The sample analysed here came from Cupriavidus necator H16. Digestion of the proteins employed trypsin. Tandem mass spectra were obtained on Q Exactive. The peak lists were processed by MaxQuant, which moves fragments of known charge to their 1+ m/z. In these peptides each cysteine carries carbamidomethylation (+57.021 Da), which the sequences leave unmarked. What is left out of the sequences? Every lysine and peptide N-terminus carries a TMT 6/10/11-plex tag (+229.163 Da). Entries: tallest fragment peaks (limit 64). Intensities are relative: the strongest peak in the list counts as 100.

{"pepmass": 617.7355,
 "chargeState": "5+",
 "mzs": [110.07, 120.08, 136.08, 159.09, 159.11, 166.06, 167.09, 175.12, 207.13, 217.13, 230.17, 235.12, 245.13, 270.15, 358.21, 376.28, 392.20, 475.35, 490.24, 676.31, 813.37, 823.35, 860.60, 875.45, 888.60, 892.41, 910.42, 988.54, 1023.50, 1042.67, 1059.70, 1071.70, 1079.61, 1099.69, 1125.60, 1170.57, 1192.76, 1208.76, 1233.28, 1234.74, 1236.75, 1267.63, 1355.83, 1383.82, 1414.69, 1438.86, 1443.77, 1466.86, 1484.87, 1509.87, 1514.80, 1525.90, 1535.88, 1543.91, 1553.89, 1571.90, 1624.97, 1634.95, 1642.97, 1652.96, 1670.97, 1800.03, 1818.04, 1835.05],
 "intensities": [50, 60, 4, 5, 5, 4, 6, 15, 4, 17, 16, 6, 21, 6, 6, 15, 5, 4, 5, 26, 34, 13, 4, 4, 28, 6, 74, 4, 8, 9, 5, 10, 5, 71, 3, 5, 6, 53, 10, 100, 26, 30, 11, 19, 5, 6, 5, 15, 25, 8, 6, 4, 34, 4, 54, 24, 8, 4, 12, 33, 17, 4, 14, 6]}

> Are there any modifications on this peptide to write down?
None to report.

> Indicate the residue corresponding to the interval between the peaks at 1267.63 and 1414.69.
The gap comes to 147.06. The residue that fits is phenylalanine (F), residue mass 147.07.

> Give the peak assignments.
910.42 is y7; 1099.69 is b7; 120.08 is immonium F; 1553.89 is b11-H2O; 1208.76 is a8; 110.07 is immonium H; 813.37 is y6; 1652.96 is b12-H2O; 1267.63 is y10; 888.60 is b4; 1236.75 is b8; 676.31 is y5; 1484.87 is b10; 1571.90 is b11; 245.13 is int(FP); 1383.82 is b9; 1670.97 is b12; 217.13 is int(FP-CO); 230.17 is intact tag; 175.12 is y1; 1466.86 is b10-H2O; 1818.04 is b13; 1642.97 is a12; 1355.83 is a9; 1071.70 is a7; 1042.67 is b6; 1023.50 is y8; 892.41 is y7-H2O; 235.12 is int(PH); 358.21 is int(PFL); 490.24 is y3; 1414.69 is y11; 1079.61 is b16-NH3²⁺; 159.09 is immonium W; 392.20 is int(FPF); 1170.57 is y9; 1800.03 is b13-H2O; 1543.91 is a11; 860.60 is a4; 207.13 is int(PH-CO)

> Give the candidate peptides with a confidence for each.
SITKPGGHFTSVFPFLPHGEWER
Confidence: near certain
Not ruled out: none

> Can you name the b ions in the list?
b4, b6, b7, b8, b9, b10, b11, b12 and b13.

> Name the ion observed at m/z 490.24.
The signal at m/z 490.24 is annotated y3: the last 3 residues (WER), charge 1+.